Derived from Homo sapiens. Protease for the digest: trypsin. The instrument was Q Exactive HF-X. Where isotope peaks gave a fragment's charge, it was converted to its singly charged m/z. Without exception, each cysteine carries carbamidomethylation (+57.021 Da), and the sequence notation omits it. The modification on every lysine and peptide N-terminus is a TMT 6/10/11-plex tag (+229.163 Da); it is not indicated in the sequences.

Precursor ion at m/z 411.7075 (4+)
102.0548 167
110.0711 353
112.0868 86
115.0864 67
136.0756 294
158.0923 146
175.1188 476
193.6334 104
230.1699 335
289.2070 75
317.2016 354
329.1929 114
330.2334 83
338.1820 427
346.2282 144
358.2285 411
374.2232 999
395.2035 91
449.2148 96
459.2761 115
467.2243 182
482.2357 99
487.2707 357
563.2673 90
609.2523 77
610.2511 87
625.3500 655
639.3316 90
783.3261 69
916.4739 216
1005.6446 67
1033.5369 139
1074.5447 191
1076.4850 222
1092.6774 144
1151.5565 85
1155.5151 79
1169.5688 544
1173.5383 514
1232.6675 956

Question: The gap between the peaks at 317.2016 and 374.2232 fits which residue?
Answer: The two peaks differ by 57.0216; this matches glycine (G), residue mass 57.0215.

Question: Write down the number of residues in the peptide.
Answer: Residues: 13.

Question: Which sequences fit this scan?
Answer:
1. SGPPHRGDESGYR - high

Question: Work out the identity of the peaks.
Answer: 175.1188 = y_1 | 338.1820 = y_2 | 395.2035 = y_3 | 482.2357 = y_4 | 783.3261 = y_7 | 1076.4850 = y_9 | 1173.5383 = y_10 | 317.2016 = b_1 | 374.2232 = b_2 | 1033.5369 = b_8 | 158.0923 = y_1-NH3 | 289.2070 = a_1 | 346.2282 = a_2 | 563.2673 = internal PHRGD | 102.0548 = imm(E) | 110.0711 = imm(H) | 112.0868 = imm(R-NH3) | 136.0756 = imm(Y) | 230.1699 = intact tag

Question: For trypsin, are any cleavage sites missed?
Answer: 1, namely after R6.

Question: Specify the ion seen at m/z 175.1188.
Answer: The peak at m/z 175.1188 is assigned to y_1, which represents the last residue (R), charge 1+.